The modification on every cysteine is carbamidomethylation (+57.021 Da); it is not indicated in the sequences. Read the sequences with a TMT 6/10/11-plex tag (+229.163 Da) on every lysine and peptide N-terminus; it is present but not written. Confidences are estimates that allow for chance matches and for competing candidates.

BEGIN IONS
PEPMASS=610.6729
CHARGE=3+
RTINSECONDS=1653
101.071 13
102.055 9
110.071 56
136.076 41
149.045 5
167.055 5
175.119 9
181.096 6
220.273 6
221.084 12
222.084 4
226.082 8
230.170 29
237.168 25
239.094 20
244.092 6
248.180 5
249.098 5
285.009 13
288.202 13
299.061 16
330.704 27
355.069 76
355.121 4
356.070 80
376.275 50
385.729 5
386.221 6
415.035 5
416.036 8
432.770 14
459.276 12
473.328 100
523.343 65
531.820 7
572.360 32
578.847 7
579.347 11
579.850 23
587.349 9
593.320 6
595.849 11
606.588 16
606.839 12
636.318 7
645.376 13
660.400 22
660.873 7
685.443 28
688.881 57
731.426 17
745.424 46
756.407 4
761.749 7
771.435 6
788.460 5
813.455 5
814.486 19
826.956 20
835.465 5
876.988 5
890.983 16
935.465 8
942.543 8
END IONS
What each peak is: 376.28 [y1 +K], 473.33 [y2 +P], 237.17 [y2^2], 645.38 [y4 +GD], 459.28 [b2 +TQ], 572.36 [b3 +L], 685.44 [b4 +L], 814.49 [b5 +E], 942.54 [b6 +Q], 756.41 [y5-H2O], 101.07 [imm. Q], 102.06 [imm. E], 230.17 [cleaved tag]
Possible identities:
* TQLLEQNEGDPK (confidence 0.99)
Formula: C73[13C]8H134N18[15N]2O27
Calculated mass: 1828.9936 Da
Precursor error: +1.8 ppm
Matched intensity: 29%
Backbone bonds with an ion: 8 of 11

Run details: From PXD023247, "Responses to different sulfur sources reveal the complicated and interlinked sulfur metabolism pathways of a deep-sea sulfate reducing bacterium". The specimen is from Oceanidesulfovibrio marinus. Recorded for this sample: run type: fraction series; strain: CS1; material: cells. Protease used: trypsin. Acquisition details: instrument Q Exactive Plus, fragmentation HCD.